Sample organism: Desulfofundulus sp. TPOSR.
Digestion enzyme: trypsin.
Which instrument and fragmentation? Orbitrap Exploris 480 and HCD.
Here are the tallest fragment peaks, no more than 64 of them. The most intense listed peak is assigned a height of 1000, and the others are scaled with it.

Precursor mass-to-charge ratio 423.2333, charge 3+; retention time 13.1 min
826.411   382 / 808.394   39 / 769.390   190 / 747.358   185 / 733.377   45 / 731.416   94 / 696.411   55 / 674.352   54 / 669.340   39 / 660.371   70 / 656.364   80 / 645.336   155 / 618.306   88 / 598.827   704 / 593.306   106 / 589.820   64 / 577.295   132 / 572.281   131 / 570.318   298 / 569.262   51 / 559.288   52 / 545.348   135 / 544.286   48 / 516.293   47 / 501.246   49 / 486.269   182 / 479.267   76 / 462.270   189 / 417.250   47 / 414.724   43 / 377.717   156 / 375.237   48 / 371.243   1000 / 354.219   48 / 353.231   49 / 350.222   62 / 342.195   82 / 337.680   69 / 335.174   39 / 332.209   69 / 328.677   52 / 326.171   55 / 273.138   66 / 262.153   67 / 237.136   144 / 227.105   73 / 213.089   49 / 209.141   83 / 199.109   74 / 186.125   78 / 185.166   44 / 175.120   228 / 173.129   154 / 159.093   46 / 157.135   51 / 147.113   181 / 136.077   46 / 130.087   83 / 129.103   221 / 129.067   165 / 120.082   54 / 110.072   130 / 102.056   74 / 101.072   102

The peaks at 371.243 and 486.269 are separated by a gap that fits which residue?
The step is 115.026; aspartate (D) has residue mass 115.027 and matches it.

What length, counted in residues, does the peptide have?
A total of 12 residues.

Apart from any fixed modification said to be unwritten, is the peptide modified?
No, nothing to report.

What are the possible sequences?
#1 AGGTREPLDPVR, confident

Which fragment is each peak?
371.243,y3
598.827,y11++
570.318,y10++
175.120,y1
486.269,y4
129.067,b2
572.281,b6
101.072,a2
186.125,y3++
102.056,imm. E
199.109,internal-EP-CO
227.105,internal-EP
589.820,y11-H2O++
326.171,b7-H2O++
696.411,y6
213.089,internal-DP
353.231,y3-H2O
544.286,a6
354.219,y3-NH3
669.340,b7
335.174,b7++